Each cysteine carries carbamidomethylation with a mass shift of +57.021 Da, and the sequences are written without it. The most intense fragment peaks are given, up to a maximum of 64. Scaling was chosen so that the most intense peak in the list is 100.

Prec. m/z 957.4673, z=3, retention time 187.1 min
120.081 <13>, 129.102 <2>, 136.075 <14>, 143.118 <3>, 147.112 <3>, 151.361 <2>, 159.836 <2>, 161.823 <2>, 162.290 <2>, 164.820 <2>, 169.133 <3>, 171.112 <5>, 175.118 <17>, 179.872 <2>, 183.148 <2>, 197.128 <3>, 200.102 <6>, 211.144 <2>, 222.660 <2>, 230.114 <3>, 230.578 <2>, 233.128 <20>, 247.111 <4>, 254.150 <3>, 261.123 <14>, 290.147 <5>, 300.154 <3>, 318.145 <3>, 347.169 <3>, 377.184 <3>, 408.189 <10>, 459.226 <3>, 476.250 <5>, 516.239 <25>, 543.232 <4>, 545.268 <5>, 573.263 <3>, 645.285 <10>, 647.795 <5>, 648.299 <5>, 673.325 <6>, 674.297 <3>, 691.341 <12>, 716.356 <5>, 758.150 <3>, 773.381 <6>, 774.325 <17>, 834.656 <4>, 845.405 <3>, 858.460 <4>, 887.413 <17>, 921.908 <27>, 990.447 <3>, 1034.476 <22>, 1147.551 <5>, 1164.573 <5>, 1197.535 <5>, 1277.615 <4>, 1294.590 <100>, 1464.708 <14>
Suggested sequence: QTFVSQPGYVGLEGLPYFLEEPEDR - near certain, 99%
Explained intensity: 78%
Bonds covered: 16 of 24
Stretches of unproven order: Q1-T2, S5-Q6, P7-G8, Y9-G11, L12-E13, G14-L15, P22-E23
Ion assignments: 120.081 is imm. F | 136.075 is imm. Y | 143.118 is internal-GL-28 | 171.112 is internal-GL | 175.118 is y1 | 183.148 is internal-LP-28 | 211.144 is internal-LP | 230.114 is b2 | 233.128 is internal-PY-28 | 261.123 is internal-PY | 290.147 is y2 | 300.154 is internal-GLE | 318.145 is internal-PGY | 377.184 is b3 | 408.189 is internal-PYF | 459.226 is b4-17 | 476.250 is b4 | 516.239 is y4 | 545.268 is b5-18 | 645.285 is y5 | 647.795 is y10(2+) | 648.299 is y10(2+) M+1 | 673.325 is b6-18 | 691.341 is b6 | 774.325 is y6 | 845.405 is b8 | 887.413 is y7 | 1034.476 is y8 | 1147.551 is b11-17 | 1164.573 is b11 | 1197.535 is y9 | 1294.590 is y10 | 1464.708 is y12

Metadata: In terms of species, the sample is from Homo sapiens. Recorded for this sample: material: conditioned medium (secretome); treatment: hypoxia (1% oxygen); time: 24 h; medium: serum-free DMEM; method: SILAC (heavy R10/K8 and light R0/K0, mixed 1:1); silac mix: bone tropic light, parental heavy. Which fragmentation method? HCD.